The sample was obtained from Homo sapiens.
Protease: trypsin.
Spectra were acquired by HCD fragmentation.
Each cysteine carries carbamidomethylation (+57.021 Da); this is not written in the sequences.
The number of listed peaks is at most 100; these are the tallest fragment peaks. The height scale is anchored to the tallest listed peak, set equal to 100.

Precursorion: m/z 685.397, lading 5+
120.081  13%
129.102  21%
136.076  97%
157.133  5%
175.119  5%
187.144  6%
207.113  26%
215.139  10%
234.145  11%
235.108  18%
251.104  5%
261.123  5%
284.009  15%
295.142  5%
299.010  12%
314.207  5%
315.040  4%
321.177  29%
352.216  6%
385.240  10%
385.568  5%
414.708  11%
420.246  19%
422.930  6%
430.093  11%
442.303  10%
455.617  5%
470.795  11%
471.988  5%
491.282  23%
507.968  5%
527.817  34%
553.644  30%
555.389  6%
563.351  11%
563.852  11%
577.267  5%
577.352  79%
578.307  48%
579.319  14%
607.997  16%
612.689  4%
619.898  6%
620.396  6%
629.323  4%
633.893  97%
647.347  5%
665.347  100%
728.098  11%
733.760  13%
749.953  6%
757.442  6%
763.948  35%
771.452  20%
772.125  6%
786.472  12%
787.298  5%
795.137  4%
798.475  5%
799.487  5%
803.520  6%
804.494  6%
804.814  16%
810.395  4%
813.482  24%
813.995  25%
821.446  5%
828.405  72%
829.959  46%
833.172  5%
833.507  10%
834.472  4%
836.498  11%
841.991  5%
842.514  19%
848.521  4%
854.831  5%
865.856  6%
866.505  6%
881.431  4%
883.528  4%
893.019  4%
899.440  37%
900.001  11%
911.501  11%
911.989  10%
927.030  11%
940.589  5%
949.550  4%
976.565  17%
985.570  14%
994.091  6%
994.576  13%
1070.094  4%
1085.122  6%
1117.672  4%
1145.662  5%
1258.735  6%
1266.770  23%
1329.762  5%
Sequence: RLLHGLIHNVLPYVGTSVKTLVLAYSSAVSSK
Confidence: 0.99
Alternatives: nothing close
Explained intensity: 67%
From protein: F-box/LRR-repeat protein 5 (FBXL5, Q9UKA1)
Protein positions: 315-346
Measured neutral mass: 3421.949 Da
Order taken from the database: R1-G5, P12-Y13, T16-V18, K19-T20, S31-K32
Identified fragments: [(234.145, "y2"), (321.177, "y3"), (420.246, "y4"), (491.282, "y5"), (578.307, "y6"), (665.347, "y7"), (828.405, "y8"), (414.708, "y8^2+"), (899.440, "y9"), (949.550, "y27^3+"), (577.352, "b5"), (803.520, "b7"), (940.589, "b8"), (470.795, "b8^2+"), (527.817, "b9^2+"), (352.216, "b9^3+"), (385.240, "b10^3+"), (1266.770, "b11"), (633.893, "b11^2+"), (422.930, "b11^3+"), (763.948, "b13^2+"), (813.482, "b14^2+"), (841.991, "b15^2+"), (985.570, "b18^2+"), (733.760, "b20^3+"), (771.452, "b21^3+"), (804.494, "b22^3+"), (865.856, "b24^3+"), (129.102, "y1-H2O"), (647.347, "y7-H2O"), (810.395, "y8-H2O"), (881.431, "y9-H2O"), (1070.094, "y21-H2O^2+"), (883.528, "b16-H2O^2+"), (927.030, "b17-H2O^2+"), (976.565, "b18-H2O^2+"), (187.144, "int TL-CO"), (207.113, "int AY-CO"), (215.139, "int TL"), (235.108, "int AY"), (251.104, "int YS"), (261.123, "int PY"), (314.207, "int TLV"), (442.303, "int VKTL"), (136.076, "imm(Y)")]